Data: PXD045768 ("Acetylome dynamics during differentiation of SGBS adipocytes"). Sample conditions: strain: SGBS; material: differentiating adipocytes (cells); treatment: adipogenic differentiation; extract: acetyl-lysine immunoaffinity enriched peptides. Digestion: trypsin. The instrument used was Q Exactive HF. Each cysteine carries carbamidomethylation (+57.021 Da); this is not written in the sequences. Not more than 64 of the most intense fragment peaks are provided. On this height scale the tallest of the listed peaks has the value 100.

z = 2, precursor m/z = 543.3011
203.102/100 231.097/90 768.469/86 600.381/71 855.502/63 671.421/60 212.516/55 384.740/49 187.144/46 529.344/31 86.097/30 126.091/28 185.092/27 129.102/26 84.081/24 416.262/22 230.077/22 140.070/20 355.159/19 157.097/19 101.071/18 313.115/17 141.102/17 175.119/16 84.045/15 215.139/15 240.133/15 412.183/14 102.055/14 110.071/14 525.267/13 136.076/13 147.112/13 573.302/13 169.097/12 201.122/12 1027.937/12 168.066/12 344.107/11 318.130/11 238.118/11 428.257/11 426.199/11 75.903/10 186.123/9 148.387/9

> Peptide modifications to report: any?
None to report.

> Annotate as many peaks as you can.
y1 at 175.119, y3 at 416.262, y4 at 529.344, y5 at 600.381, y6 at 671.421, y7 at 768.469, y7^2 at 384.740, y8 at 855.502, y8^2 at 428.257, b2 at 231.097, b3 at 318.130, a2 at 203.102, int PA-28 at 141.102, int SP-28 at 157.097, int PA at 169.097, int SP at 185.092, int PAA at 240.133, immonium E-18 at 84.045, immonium L/I at 86.097, immonium Q at 101.071, immonium E at 102.055

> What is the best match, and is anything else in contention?
TESPAALQLR (prob. 99%)

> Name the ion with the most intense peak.
You are looking at a2 at m/z 203.102, which corresponds to the first 2 residues (TE), charge 1+, minus CO.

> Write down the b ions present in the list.
b2 and b3.

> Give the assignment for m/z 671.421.
m/z 671.421 is identified as y6, representing the last 6 residues (AALQLR), charge 1+.